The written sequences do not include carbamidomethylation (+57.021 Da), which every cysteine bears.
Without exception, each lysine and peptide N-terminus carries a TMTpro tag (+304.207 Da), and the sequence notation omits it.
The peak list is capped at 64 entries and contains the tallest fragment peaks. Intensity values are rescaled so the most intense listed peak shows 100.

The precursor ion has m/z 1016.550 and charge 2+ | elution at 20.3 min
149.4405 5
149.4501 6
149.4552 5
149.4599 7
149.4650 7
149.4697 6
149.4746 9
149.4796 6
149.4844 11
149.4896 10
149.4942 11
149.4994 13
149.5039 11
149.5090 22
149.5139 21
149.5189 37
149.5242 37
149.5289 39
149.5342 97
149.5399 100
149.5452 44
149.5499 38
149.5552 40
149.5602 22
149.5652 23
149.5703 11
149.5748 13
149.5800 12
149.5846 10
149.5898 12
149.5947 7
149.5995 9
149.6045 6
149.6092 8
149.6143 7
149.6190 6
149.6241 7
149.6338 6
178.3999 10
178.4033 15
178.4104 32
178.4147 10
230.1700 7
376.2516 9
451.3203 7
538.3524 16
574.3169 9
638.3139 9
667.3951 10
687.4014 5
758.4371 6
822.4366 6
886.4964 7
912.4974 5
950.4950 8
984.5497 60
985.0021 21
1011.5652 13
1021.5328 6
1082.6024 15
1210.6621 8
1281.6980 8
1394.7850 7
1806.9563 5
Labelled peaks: [(451.3203, "y_1 +K"), (538.3524, "y_2 +S"), (667.3951, "y_3 +E"), (1011.5652, "y_7"), (1082.6024, "y_8 +A"), (1210.6621, "y_9 +Q"), (1281.6980, "y_10 +A"), (1394.7850, "y_11 +L"), (376.2516, "b_1 +A"), (638.3139, "b_3 +M(+15.99)D"), (822.4366, "b_5 +LA"), (950.4950, "b_6 +Q"), (1021.5328, "b_7 +A"), (574.3169, "b_3-CH4SO"), (687.4014, "b_4-CH4SO"), (758.4371, "b_5-CH4SO"), (886.4964, "b_6-CH4SO"), (984.5497, "precursor-CH4SO²⁺")]
Possible peptides:
#1 AM(+15.99)DLAQAGSTVESK - 90%
Formula: C73[13C]14H148N18[15N]4O30S
Calculated monoisotopic mass: 2031.0804 Da
Intensity explained: 20%
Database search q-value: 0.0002
Protein match: RRP12-like protein (RRP12, Q5JTH9)
Residues: 600-613
Organism: Homo sapiens
Stretches of unproven order: M2-D3, G8-V11

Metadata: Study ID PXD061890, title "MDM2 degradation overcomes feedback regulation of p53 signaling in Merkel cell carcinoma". Organism: Homo sapiens. Protease: trypsin. Instrument used: Orbitrap Fusion Lumos. Fragmentation used: HCD.